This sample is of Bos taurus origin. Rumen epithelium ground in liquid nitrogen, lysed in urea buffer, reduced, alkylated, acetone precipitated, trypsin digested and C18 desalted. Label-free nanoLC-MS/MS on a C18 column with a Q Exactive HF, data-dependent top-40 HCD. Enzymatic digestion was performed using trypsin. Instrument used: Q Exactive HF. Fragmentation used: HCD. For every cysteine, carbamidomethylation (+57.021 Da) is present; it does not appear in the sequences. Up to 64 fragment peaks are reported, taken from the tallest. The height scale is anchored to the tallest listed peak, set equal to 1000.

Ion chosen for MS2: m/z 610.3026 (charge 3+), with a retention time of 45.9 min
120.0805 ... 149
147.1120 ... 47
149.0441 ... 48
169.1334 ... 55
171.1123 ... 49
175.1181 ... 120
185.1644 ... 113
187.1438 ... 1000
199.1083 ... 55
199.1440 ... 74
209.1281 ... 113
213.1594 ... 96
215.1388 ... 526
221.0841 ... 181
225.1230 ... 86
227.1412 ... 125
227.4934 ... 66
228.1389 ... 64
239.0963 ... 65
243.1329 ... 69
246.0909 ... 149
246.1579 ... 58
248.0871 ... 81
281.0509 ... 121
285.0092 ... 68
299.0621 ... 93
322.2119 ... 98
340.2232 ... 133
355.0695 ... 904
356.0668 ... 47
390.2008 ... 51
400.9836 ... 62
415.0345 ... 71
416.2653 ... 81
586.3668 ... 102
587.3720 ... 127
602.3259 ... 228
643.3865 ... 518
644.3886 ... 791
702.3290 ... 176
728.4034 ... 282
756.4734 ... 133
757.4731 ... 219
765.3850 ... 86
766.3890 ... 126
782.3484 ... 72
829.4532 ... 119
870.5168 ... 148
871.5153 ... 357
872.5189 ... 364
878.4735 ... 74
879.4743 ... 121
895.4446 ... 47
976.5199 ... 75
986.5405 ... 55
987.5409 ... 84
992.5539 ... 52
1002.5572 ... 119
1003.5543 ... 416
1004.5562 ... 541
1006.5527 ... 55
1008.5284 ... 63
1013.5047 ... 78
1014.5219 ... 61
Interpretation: NGDSVMVLPTIPEEEAK - fairly high
Elemental formula: C78H129N19O29S
Precursor mass error: -3.5 ppm
Bond coverage: 4 of 16
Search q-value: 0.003
Source protein: Peroxiredoxin-6 (PRDX6, O77834)
Species: Bos taurus
Residues the ladder does not order: N1-S4, V5-L8, P9-I11, P12-A16
Assignments: 147.1120 -> y1 +K | 702.3290 -> y6 | 1013.5047 -> y9 +PTI | 728.4034 -> y13++ | 895.4446 -> b9-H2O